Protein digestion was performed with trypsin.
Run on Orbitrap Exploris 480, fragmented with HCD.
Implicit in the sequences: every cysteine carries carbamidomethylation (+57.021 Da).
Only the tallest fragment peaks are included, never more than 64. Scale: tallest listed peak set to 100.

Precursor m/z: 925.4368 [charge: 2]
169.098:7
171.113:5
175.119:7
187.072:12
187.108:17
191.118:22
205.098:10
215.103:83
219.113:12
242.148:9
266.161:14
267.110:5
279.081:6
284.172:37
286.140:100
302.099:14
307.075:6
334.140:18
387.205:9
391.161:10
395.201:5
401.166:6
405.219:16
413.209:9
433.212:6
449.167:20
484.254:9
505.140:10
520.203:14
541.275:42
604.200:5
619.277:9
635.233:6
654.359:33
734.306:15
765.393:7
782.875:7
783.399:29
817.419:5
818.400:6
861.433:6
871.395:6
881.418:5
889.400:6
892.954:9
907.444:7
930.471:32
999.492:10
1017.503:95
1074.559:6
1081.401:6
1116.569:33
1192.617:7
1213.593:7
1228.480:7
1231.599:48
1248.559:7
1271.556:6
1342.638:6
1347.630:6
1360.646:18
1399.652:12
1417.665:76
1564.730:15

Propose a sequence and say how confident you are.
VDAFGEDVSFELGAEHK (0.99)

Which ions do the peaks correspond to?
b3	286.140
y9	1017.503
b2	215.103
y13	1417.665
y11	1231.599
y5	541.275
y2	284.172
y6	654.359
y10	1116.569
y8	930.471
y7	783.399
int AF-CO	191.118
int FGED	449.167
int DAF	334.140
y12	1360.646
a2	187.108
y14	1564.730
b7	734.306
y2-H2O	266.161
int GED	302.099
int AF	219.113
int DA	187.072
y13-H2O	1399.652
int DAFG	391.161
int FG	205.098
y9-H2O	999.492
y4	484.254
b6	619.277
y7-H2O	765.393
y11-H2O	1213.593
y14++	782.875
int GEDV	401.166
b4	433.212
y12-H2O	1342.638
int LG	171.113
y3-H2O	395.201
int EH	267.110

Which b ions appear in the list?
b2, b3, b4, b6 and b7.

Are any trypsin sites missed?
The peptide contains none.

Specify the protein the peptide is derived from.
Nucleolar protein 58 (101742458, A0A8R2AP36), residues 373 to 389.